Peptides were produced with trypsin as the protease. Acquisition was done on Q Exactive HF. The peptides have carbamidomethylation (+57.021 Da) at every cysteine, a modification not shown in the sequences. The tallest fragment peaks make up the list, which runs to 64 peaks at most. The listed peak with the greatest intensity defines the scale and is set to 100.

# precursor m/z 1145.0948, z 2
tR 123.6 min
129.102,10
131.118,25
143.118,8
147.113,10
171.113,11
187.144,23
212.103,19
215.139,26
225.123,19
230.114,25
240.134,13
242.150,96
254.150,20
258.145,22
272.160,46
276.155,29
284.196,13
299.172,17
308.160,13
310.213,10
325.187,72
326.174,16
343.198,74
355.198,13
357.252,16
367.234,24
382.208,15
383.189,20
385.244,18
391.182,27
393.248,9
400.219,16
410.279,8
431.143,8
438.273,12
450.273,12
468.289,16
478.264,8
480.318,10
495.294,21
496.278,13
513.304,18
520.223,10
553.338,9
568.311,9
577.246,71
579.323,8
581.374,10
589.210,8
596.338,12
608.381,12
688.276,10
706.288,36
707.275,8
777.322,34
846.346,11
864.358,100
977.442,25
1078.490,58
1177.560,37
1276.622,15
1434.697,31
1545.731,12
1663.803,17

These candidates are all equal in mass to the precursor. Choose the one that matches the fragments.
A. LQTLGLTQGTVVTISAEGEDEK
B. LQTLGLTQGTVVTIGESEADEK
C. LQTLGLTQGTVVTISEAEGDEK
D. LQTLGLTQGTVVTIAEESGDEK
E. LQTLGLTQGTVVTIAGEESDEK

A = LQTLGLTQGTVVTISAEGEDEK.

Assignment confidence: confident, 99%
Fragment matches: y(1)-H2O+ = 129.102 | int(LG-CO) = 143.118 | y(1)+ = 147.113 | int(LG) = 171.113 | int(TL-CO) = 187.144 | int(QT-H2O) = 212.103 | int(TL) = 215.139 | b(2)-NH3+ = 225.123 | int(QT) = 230.114 | b(2)+ = 242.150 | int(TLG-H2O) = 254.150 | y(2)-H2O+ = 258.145 | int(TLG) = 272.160 | y(2)+ = 276.155 | int(LGL) = 284.196 | b(3)-H2O+ = 325.187 | b(3)-NH3+ = 326.174 | b(3)+ = 343.198 | int(TLGL) = 385.244 | y(3)+ = 391.182 | int(QTLG) = 400.219 | int(EGED) = 431.143 | b(4)-H2O+ = 438.273 | b(5)-H2O+ = 495.294 | b(5)-NH3+ = 496.278 | b(5)+ = 513.304 | y(4)+ = 520.223 | y(5)+ = 577.246 | b(6)-H2O+ = 608.381 | y(6)-H2O+ = 688.276 | y(6)+ = 706.288 | y(7)+ = 777.322 | y(8)-H2O+ = 846.346 | y(8)+ = 864.358 | y(9)+ = 977.442 | y(10)+ = 1078.490 | y(11)+ = 1177.560 | y(12)+ = 1276.622 | y(14)+ = 1434.697 | y(15)-NH3+ = 1545.731 | y(16)+ = 1663.803